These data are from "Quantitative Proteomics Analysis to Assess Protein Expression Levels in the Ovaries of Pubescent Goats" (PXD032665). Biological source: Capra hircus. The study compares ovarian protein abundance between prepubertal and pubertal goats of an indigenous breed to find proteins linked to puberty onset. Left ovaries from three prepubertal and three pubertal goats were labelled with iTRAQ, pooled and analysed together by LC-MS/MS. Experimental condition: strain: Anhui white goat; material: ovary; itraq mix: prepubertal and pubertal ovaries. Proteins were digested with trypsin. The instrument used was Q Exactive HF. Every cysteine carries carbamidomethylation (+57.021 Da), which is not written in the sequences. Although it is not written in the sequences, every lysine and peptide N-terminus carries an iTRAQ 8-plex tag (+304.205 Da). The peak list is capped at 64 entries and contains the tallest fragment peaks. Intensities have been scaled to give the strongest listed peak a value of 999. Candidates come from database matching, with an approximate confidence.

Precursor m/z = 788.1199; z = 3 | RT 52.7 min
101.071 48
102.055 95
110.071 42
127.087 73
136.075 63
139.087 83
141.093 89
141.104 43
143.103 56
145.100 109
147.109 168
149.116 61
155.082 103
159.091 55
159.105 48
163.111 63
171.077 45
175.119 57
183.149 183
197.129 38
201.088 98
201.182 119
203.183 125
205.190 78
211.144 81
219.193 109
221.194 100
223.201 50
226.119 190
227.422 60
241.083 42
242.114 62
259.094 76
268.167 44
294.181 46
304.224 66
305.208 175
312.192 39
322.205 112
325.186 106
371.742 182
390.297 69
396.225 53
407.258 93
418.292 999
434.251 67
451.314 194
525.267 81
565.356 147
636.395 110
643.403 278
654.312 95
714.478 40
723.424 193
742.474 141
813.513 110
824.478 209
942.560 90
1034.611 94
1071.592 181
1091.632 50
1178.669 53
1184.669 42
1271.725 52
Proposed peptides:
1) LPQVAEEISGPLTSANK | 0.99
PTMs: only the fixed ones | Formula: C90[13C]14H176N26[15N]2O33 | Theoretical neutral mass: 2361.3365 Da | Precursor error: +0.6 ppm | Species: Capra hircus | Residues whose order the peaks leave open: P2-Q3, P11-L12
Assignments: immonium Q (101.071), immonium E (102.055), internal GP-28 (127.087), internal GP (155.082), internal PL-28 (183.149), internal AE (201.088), internal PL (211.144), internal PQ (226.119), internal SGP (242.114), internal GPL (268.167), internal PLT-18 (294.181), internal PLT (312.192), internal PQV (325.186), a1 (390.297), internal PQVA (396.225), b1 (418.292), y1 (451.314), internal PQVAE (525.267), y2 (565.356), y3 (636.395), b3 (643.403), a4 (714.478), y4 (723.424), b4 (742.474), b5 (813.513), y5 (824.478), b6 (942.560), y7 (1034.611), b7 (1071.592), y8 (1091.632), y9 (1178.669), b8 (1184.669), b9 (1271.725)